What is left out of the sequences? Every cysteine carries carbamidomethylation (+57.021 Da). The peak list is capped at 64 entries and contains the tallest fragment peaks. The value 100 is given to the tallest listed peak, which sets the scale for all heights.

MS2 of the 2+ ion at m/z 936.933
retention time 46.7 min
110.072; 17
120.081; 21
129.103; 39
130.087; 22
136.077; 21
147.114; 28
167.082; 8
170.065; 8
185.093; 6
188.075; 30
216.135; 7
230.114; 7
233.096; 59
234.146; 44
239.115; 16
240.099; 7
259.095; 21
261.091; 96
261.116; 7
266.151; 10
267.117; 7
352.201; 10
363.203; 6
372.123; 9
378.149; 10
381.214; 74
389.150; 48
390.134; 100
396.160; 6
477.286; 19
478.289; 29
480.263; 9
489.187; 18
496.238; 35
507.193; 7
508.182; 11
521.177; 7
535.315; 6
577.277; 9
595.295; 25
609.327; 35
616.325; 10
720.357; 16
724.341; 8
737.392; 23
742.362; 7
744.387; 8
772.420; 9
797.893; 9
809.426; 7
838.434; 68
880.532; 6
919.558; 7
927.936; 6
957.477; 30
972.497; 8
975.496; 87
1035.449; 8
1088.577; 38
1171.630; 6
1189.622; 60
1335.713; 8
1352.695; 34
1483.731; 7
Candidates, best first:
1) MEQ[+0.9840]MYTLHTQLDFSK - 0.99
Calculated monoisotopic mass: 1871.8434 Da
Explained intensity: 76%
Protein's organism: Homo sapiens
Measured neutral mass: 1871.851 Da
Residues the ladder does not order: M1-E2
Annotation:
110.072; 17 <imm. H>
120.081; 21 <imm. F>
129.103; 39 <y1-H2O>
130.087; 22 <y1-NH3>
136.077; 21 <imm. Y>
147.114; 28 <y1>
167.082; 8 <?>
170.065; 8 <?>
185.093; 6 <?>
188.075; 30 <?>
216.135; 7 <y2-H2O>
230.114; 7 <internal TQ>
233.096; 59 <a2>
234.146; 44 <y2>
239.115; 16 <internal HT>
240.099; 7 <?>
259.095; 21 <internal EQ[+0.9840]>
261.091; 96 <b2>
261.116; 7 <?>
266.151; 10 <?>
267.117; 7 <?>
352.201; 10 <internal TLH>
363.203; 6 <y3-H2O>
372.123; 9 <b3-H2O>
378.149; 10 <internal MYT-H2O>
381.214; 74 <y3>
389.150; 48 <?>
390.134; 100 <b3>
396.160; 6 <internal MYT>
477.286; 19 <?>
478.289; 29 <?>
480.263; 9 <?>
489.187; 18 <?>
496.238; 35 <y4>
507.193; 7 <?>
508.182; 11 <?>
521.177; 7 <b4>
535.315; 6 <?>
577.277; 9 <?>
595.295; 25 <?>
609.327; 35 <y5>
616.325; 10 <?>
720.357; 16 <y6-NH3>
724.341; 8 <?>
737.392; 23 <y6>
742.362; 7 <y12²⁺>
744.387; 8 <?>
772.420; 9 <?>
797.893; 9 <y13-H2O²⁺>
809.426; 7 <?>
838.434; 68 <y7>
880.532; 6 <?>
919.558; 7 <?>
927.936; 6 <parent-H2O²⁺>
957.477; 30 <y8-H2O>
972.497; 8 <?>
975.496; 87 <y8>
1035.449; 8 <?>
1088.577; 38 <y9>
1171.630; 6 <y10-H2O>
1189.622; 60 <y10>
1335.713; 8 <?>
1352.695; 34 <y11>
1483.731; 7 <y12>

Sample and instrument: This one is from Homo sapiens. Enzyme: trypsin. Spectra were acquired by HCD fragmentation.